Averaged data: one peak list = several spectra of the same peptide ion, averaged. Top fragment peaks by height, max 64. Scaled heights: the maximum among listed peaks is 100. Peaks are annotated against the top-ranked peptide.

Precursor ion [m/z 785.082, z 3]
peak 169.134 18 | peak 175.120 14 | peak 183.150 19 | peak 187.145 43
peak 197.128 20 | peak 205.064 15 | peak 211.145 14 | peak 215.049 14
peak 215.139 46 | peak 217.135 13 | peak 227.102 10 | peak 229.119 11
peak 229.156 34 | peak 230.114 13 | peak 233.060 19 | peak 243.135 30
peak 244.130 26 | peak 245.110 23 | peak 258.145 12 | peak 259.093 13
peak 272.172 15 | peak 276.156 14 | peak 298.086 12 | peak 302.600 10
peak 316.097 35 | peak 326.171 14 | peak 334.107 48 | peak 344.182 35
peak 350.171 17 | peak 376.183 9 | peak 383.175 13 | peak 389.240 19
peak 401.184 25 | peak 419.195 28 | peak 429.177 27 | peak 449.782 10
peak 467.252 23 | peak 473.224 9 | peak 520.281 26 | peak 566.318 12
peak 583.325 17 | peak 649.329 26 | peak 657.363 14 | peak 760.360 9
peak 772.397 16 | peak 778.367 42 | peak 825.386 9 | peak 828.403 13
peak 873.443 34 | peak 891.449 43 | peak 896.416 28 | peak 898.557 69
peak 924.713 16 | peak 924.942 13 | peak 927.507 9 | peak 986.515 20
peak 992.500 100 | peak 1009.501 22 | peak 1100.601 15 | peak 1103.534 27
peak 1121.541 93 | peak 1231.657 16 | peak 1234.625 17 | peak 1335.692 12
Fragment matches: y1 = 175.120; y8 = 898.557; y8++ = 449.782; y10 = 1100.601; y11 = 1231.657; b2 = 197.128; b8 = 825.386; b9 = 896.416; b10 = 1009.501; a2 = 169.134
Top hit: PVVEMGPDALIMSDPGLIMLVR
Chance of being right: 0.90
PTMs: none
Molecular formula: C104H177N25O30S3
Monoisotopic mass: 2352.2255 Da
Intensity explained: 15%
Order not fixed by the main ion series: P1-V2, V3-D8, S13-D14, P15-V21

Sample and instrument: Sample from Escherichia coli. Fragmentation: HCD.